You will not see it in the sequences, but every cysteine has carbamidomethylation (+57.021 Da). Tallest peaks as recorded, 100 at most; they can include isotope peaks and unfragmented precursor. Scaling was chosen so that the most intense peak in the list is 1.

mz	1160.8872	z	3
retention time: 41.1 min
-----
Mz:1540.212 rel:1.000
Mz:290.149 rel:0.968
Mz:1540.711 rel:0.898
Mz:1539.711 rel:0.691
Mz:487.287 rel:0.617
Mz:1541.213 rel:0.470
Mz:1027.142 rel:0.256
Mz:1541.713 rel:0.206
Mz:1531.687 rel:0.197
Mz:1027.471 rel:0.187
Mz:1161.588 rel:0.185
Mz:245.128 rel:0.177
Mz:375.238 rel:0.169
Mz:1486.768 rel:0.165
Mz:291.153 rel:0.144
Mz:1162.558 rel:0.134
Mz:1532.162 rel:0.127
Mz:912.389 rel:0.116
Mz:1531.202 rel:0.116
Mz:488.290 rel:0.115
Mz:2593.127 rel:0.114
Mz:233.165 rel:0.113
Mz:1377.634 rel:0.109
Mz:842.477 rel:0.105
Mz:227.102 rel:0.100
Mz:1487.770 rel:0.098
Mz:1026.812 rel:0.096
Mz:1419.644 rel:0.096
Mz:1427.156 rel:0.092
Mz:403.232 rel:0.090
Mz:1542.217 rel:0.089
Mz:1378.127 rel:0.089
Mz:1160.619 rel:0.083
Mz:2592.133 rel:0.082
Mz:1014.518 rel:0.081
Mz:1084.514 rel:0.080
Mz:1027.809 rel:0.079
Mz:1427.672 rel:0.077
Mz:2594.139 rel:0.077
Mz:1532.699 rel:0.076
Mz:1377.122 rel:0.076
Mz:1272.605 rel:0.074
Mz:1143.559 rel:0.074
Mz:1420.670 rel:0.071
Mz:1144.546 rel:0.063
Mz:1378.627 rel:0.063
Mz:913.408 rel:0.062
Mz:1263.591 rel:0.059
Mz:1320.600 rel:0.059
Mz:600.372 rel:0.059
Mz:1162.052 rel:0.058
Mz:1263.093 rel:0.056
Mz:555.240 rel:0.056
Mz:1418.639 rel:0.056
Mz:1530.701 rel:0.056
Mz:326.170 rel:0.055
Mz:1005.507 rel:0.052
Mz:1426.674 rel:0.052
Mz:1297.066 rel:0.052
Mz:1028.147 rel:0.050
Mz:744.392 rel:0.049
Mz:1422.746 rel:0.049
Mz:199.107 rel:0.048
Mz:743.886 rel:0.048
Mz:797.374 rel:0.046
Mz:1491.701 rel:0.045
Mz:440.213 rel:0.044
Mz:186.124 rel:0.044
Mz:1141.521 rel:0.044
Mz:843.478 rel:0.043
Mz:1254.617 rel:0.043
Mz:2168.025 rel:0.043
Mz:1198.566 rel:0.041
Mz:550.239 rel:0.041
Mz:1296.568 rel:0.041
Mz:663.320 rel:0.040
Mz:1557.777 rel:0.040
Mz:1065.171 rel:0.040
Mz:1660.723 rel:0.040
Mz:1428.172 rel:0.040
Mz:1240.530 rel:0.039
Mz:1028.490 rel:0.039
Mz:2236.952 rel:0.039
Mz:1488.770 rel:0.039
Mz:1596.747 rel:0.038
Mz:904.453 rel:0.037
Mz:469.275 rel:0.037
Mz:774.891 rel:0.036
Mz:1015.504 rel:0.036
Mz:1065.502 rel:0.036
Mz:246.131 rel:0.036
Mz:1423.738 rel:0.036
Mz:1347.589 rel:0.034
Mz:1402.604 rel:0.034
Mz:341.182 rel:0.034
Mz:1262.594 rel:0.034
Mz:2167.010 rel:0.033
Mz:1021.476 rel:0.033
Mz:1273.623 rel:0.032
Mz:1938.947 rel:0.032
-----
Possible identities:
#1 AAFIPEVNDELDTQNFEKFEEGDNQIPTAAK - 99%
Share of listed intensity explained: 60%
Observed mass: 3479.640 Da
Order not fixed by the main ion series: A1-F3, P5-E6, V7-L11, T13-F19, P27-T28, A29-K31
Assigned peaks: 199.107 -> internal PT | 227.102 -> internal PE | 290.149 -> b(3) | 291.153 -> b(3) isotope | 326.170 -> internal PEV | 341.182 -> internal PTAA | 375.238 -> a(4) | 403.232 -> b(4) | 440.213 -> internal PEVN | 469.275 -> y(5)-18 | 487.287 -> y(5) | 488.290 -> y(5) isotope | 555.240 -> internal PEVND | 600.372 -> y(6) | 842.477 -> y(8) | 843.478 -> y(8) isotope | 1014.518 -> y(10) | 1141.521 -> y(20)^2+ | 1143.559 -> y(11) | 1254.617 -> y(12)-18 | 1262.594 -> b(22)^2+ | 1263.093 -> b(22)^2+ isotope | 1263.591 -> b(22)^2+ 2nd isotope | 1272.605 -> y(12) | 1377.122 -> b(24)^2+ | 1377.634 -> b(24)^2+ isotope | 1378.127 -> b(24)^2+ 2nd isotope | 1378.627 -> b(24)^2+ 3rd isotope | 1426.674 -> y(25)^2+ | 1530.701 -> y(27)-18^2+ | 1531.202 -> y(27)-17^2+ | 1539.711 -> y(27)^2+ | 1540.212 -> y(27)^2+ isotope | 1540.711 -> y(27)^2+ 2nd isotope | 1541.213 -> y(27)^2+ 3rd isotope | 1596.747 -> b(28)^2+ | 2167.010 -> y(19) | 2168.025 -> y(19) isotope

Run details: The origin of the sample is Nicotiana benthamiana. Sample conditions: material: leaf; treatment: biotin labelling; extract: streptavidin enrichment of biotinylated proteins. Digestion of the proteins employed trypsin. Recorded with HCD fragmentation (instrument: Q Exactive).